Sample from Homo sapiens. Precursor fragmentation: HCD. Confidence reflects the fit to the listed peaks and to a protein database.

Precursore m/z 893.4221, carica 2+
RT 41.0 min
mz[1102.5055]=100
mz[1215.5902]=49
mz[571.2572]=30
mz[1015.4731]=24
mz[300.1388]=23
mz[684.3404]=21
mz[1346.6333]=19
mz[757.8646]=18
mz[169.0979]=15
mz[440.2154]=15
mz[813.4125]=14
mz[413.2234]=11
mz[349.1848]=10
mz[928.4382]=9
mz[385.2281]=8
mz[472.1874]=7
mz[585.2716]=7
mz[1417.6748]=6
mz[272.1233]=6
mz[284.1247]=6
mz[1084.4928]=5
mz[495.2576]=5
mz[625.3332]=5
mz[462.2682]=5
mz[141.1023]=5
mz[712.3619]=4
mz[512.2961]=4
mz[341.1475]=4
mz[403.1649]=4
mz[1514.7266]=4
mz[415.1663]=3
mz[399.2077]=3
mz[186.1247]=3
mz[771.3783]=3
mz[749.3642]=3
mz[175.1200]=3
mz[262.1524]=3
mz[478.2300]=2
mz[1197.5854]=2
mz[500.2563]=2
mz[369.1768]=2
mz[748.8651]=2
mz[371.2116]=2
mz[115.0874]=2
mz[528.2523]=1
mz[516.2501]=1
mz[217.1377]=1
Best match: VGDPAMISSDTSYLSSR [high, 99%]
Elemental formula: C74H120N20O29S | Theoretical neutral mass: 1784.8251 Da | Intensity explained: 89% | Protein: 1-aminocyclopropane-1-carboxylate synthase-like protein 1 (ACCS, Q96QU6) | Position in protein: 50-66 | Measured neutral mass: 1784.830 Da | Residues whose order the peaks leave open: V1-D3
What each peak is: y_1 (175.12); y_2 (262.15); y_3 (349.18); y_4 (462.27); y_5 (625.33); y_6 (712.36); y_7 (813.41); y_8 (928.44); y_9 (1015.47); y_10 (1102.51); y_11 (1215.59); y_12 (1346.63); y_13 (1417.67); y_14 (1514.73); y_14^2 (757.86); b_3 (272.12); b_4 (369.18); b_5 (440.22); b_6 (571.26); b_7 (684.34); b_8 (771.38); y_10-H2O (1084.49); y_11-H2O (1197.59); y_14-H2O^2 (748.87); internal PA-CO (141.10); internal PA (169.10); internal DPA (284.12); internal PAM (300.14); internal GDPA (341.15); internal PAMI (413.22); internal DPAM (415.17); internal PAMIS (500.26); y_14-H2O^2 iso1 (749.36)